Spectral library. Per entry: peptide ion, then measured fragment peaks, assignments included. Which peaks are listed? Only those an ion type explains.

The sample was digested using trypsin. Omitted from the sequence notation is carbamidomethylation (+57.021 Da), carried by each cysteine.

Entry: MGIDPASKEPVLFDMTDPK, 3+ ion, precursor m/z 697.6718
244.162	9	y2
286.135	9	int. GID
302.148	9	b3
384.221	12	int. PASK
417.174	44	b4
427.192	3	y7++
465.218	7	b9++
514.224	3	b5
563.278	27	b11++
572.305	5	int. PVLFD
581.792	3	y10++
585.264	7	b6
591.276	10	y5
610.312	5	int. PASKEP
610.805	4	b12-H2O++
619.822	13	b12++
672.295	4	b7
706.304	27	y6
829.414	7	y15-NH3++
853.369	25	y7
858.417	4	b16-NH3++
924.418	5	b17++
929.436	7	b9
966.457	44	y8
1162.588	7	y10
1674.832	75	y15
1789.862	51	y16
1902.964	8	y17
1959.966	20	y18
2091.001	100	precursor
Match confidence: confident